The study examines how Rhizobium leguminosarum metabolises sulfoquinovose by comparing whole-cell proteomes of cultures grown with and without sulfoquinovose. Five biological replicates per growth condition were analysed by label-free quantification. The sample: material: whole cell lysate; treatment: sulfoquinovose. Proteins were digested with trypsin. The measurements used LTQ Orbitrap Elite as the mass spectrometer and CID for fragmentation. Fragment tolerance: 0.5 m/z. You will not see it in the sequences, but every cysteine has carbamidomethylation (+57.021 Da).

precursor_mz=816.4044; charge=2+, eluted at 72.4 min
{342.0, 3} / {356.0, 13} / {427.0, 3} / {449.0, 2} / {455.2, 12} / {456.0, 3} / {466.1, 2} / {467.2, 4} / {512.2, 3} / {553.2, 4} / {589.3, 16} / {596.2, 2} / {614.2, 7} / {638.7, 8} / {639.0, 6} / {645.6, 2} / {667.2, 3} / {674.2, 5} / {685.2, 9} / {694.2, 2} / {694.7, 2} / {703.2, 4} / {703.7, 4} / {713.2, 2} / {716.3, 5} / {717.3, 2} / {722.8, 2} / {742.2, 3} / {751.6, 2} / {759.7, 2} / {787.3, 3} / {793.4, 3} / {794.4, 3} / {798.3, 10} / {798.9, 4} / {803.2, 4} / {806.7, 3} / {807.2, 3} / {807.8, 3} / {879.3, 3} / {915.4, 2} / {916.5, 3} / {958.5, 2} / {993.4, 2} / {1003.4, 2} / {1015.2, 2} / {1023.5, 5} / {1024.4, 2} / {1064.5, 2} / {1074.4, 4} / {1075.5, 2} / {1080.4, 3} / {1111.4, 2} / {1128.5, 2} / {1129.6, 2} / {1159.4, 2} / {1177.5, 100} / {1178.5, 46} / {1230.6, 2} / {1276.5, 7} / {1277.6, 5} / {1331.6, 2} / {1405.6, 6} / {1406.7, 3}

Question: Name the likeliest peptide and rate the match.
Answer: ILEVPSNYYSSFGR (confidence 99%)

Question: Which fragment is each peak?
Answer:
mz,ion
1177.5,y10
1178.5,y10 iso1
589.3,y10^2
356.0,b3
455.2,b4
638.7,y11^2
1276.5,y11
1405.6,y12
716.3,y6
1277.6,y11 iso1
553.2,y5
703.2,y12^2
879.3,y7
1406.7,y12 iso1
1080.4,y9
456.0,b4 iso1
449.0,y4-17
717.3,y6 iso1
1159.4,y10-18
466.1,y4

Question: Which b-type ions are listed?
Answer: b3 and b4.

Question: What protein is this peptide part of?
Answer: Molecular chaperone Hsp70 (A4A59_29430, A0A154IBM5, Rhizobium leguminosarum), residues 251 to 264 (not unique: other genes encoding it, 18).

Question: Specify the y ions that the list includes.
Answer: y4, y5, y6, y7, y9, y10, y11 and y12.